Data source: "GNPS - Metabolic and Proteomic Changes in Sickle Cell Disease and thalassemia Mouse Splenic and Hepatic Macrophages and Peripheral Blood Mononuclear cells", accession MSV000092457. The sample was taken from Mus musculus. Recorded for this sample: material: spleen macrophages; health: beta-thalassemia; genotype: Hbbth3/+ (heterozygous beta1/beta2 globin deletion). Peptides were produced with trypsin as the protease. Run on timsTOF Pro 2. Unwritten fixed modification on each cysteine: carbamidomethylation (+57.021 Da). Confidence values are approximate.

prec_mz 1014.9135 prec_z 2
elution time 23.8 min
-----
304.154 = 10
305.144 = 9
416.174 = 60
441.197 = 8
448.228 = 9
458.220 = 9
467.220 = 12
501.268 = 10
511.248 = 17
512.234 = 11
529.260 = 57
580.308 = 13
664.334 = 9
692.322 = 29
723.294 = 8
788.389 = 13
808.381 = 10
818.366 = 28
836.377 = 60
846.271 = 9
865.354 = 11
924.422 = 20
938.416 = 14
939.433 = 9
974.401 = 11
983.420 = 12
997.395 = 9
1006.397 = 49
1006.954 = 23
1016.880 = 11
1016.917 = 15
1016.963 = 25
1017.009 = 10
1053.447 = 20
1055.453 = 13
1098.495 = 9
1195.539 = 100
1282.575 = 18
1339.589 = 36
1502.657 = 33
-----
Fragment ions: {"y3 +YER": 467.220, "y4 +L": 580.308, "y7 +QDD": 938.416, "y8 +D": 1053.447, "b7-NH3": 846.271, "precursor-NH3²⁺": 1006.397}
Sequences that fit:
  WNGNEDM[Oxidation]IDQDDLYER 90%
Modified residues: oxidation on M7; Formula: C84H121N23O34S; Precursor mass error: -2.1 ppm; Share of listed intensity explained: 14%; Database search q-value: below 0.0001; Protein: Prenylcysteine oxidase 1 (Pcyox1, Q9CQF9); Protein positions: 485-500; Taxon: Mus musculus